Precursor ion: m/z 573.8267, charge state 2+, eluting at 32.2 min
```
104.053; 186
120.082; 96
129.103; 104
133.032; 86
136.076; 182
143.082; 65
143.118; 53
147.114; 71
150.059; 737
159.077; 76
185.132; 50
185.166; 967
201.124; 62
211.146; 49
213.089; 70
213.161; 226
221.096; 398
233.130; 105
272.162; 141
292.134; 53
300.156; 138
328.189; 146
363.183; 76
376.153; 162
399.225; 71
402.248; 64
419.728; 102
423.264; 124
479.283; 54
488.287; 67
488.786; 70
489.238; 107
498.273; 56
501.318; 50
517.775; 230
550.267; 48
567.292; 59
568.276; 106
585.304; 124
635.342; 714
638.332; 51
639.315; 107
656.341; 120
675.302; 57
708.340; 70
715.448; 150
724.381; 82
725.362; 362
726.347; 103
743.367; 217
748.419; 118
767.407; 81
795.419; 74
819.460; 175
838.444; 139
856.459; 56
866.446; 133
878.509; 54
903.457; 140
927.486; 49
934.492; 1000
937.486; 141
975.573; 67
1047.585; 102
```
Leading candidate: VIDALPDYLK
Estimated probability: 99%
Other possibilities: none close
PTMs: none | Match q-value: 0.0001
Fragment ions: y1 +K = 147.114, y3 +YL = 423.264, y5 +PD = 635.342, y6 +L = 748.419, y7 +A = 819.460, y8 +D = 934.492, y9 +I = 1047.585, b2 +VI = 213.161, b3 +D = 328.189, b4 +A = 399.225, b7 +LPD = 724.381, y1-18 = 129.103, a2 = 185.166, internal IDA = 300.156, internal PDY = 376.153, internal LPDY = 489.238, imm Y = 136.076

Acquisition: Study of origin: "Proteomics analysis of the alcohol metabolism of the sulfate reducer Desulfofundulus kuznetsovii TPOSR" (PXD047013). organism=Desulfofundulus sp. TPOSR. Sample details: strain: TPOSR (DSM 110707); genome: GCF_011393055.1; material: cells; treatment: lactate (20 mM) as electron donor; time: mid-exponential phase. Proteins were proteolysed with trypsin. Mass spectrometer: Orbitrap Exploris 480. Fragmentation method: HCD.